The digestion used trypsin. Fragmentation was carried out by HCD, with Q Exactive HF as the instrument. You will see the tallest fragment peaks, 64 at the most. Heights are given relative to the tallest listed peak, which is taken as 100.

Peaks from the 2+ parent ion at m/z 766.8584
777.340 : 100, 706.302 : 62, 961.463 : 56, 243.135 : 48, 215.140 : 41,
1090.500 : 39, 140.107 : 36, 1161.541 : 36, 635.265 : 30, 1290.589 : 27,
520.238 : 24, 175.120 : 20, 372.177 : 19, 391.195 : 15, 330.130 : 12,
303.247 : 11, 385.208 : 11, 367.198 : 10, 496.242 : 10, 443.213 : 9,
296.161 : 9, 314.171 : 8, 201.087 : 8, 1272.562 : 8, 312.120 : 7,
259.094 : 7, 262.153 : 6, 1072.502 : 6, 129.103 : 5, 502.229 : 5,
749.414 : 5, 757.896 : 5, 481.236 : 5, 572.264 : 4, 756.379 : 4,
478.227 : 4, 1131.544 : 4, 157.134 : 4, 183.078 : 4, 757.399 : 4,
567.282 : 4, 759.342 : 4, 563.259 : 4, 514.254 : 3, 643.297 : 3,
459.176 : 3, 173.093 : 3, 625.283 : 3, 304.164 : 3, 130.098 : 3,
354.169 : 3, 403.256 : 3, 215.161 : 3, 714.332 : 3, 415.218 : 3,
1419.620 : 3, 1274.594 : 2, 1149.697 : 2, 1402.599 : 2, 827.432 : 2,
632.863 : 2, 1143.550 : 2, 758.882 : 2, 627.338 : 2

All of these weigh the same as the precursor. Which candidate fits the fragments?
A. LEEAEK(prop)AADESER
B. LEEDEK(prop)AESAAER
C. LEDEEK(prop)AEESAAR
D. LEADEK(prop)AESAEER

LEEAEK(prop)AADESER, candidate A.

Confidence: 90%
Peak assignments:
y1 +R 175.120
y2 +E 304.164
y3 +S 391.195
y4 +E 520.238
y5 +D 635.265
y6 +A 706.302
y7 +A 777.340
y8 +K(prop) 961.463
y8(2+) 481.236
y9 +E 1090.500
y10 +A 1161.541
y11 +E 1290.589
y12 +E 1419.620
b2 +LE 243.135
b3 +E 372.177
b4 +A 443.213
b5 +E 572.264
b6 +K(prop) 756.379
y4-H2O 502.229
y9-H2O 1072.502
y12-NH3 1402.599
b3-H2O 354.169
a2 215.140
a4 415.218
internal EA-CO 173.093
internal EA-H2O 183.078
internal EA 201.087
internal EE 259.094
internal EK(prop)-H2O 296.161
internal EEA-H2O 312.120
internal EK(prop) 314.171
internal EEA 330.130
internal AEK(prop)-H2O 367.198
internal AEK(prop) 385.208
internal EEAE 459.176
internal EAEK(prop) 514.254